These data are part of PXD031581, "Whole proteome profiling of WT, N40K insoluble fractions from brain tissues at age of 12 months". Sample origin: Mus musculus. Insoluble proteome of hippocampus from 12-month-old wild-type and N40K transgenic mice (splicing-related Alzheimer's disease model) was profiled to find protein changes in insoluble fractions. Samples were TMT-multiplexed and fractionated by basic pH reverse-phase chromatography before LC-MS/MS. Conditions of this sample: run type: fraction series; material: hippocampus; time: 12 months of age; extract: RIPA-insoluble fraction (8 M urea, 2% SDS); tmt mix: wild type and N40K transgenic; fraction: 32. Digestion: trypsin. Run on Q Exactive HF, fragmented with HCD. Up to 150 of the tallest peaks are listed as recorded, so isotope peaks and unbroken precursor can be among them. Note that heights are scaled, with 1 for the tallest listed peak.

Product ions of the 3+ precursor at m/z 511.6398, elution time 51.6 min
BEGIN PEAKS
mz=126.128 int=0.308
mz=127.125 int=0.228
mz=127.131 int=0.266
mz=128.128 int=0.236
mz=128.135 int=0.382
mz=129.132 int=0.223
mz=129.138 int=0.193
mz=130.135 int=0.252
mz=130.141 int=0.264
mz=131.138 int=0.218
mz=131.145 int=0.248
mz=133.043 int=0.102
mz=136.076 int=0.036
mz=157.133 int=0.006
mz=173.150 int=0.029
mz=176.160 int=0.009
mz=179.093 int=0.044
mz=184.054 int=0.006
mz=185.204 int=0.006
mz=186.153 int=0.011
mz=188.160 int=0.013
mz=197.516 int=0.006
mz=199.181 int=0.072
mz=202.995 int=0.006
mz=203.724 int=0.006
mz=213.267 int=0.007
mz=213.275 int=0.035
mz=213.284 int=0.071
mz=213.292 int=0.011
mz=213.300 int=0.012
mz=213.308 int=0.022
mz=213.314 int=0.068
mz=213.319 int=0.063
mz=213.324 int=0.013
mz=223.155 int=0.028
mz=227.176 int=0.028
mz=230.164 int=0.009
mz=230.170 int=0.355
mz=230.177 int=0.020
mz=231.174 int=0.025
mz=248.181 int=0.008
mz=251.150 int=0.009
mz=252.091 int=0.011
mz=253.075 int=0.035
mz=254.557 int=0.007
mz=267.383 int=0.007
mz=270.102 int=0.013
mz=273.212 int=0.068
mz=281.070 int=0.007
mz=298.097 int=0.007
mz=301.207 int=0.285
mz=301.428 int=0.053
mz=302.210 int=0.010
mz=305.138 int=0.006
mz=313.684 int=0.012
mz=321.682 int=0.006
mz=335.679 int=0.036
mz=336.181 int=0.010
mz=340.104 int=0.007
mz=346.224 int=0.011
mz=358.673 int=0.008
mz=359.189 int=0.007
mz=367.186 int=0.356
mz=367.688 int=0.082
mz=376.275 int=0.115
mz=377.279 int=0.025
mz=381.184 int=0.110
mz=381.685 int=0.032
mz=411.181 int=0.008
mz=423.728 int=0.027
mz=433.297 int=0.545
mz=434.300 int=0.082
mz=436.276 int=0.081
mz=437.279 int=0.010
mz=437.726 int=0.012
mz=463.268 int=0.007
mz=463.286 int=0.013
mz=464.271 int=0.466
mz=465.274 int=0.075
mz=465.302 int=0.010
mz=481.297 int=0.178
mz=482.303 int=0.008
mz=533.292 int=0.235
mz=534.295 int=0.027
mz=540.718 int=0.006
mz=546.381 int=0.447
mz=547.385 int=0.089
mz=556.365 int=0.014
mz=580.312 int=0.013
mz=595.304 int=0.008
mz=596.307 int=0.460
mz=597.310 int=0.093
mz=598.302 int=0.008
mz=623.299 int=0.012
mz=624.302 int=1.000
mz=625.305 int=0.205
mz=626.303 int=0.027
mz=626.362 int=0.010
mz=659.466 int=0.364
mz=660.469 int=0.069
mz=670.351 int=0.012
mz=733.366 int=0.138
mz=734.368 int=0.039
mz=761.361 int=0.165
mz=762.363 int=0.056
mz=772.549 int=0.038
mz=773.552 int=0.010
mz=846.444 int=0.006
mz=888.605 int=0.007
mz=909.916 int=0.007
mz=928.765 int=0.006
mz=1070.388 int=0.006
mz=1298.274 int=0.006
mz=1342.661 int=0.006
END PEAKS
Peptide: (+229.16)-AYC(+57.02)HILLGK(+229.16)
Confidence: 0.99
Competing matches: none close
Molecular formula: C65[13C]8H119N15[15N]2O16S | Theoretical neutral mass: 1531.8951 Da | Explained intensity: 83% | Measured neutral mass: 1531.898 Da
Peak annotations:
- y1, 376.275
- y2, 433.297
- y3, 546.381
- y4, 659.466
- y5, 772.549
- b1, 301.207
- b2, 464.271
- b3, 624.302
- b4, 761.361
- b4++, 381.184
- b5++, 437.726
- a1, 273.212
- a2, 436.276
- a3, 596.307
- a4, 733.366
- int IL-CO, 199.181
- int HI-CO, 223.155
- int IL, 227.176
- int HI, 251.150
- int C(+57.02)H-CO, 270.102
- int C(+57.02)H, 298.097
- int C(+57.02)HI, 411.181
- imm(C(cam)), 133.043
- imm(Y), 136.076
- cleaved tag, 230.170
- reporter, 126.128
- reporter, 127.125
- reporter, 127.131
- reporter, 128.128
- reporter, 128.135
- reporter, 129.132
- reporter, 129.138
- reporter, 130.135
- reporter, 130.141
- reporter, 131.138
- reporter, 131.145
- cleaved tag 13C, 231.174
- b1 13C, 302.210
- y1 13C, 377.279
- b4++ 13C, 381.685
- y2 13C, 434.300
- a2 13C, 437.279
- b2 13C, 465.274
- y3 13C, 547.385
- a3 13C, 597.310
- b3 13C, 625.305
- b3 13C2, 626.303
- y4 13C, 660.469
- a4 13C, 734.368
- b4 13C, 762.363
- y5 13C, 773.552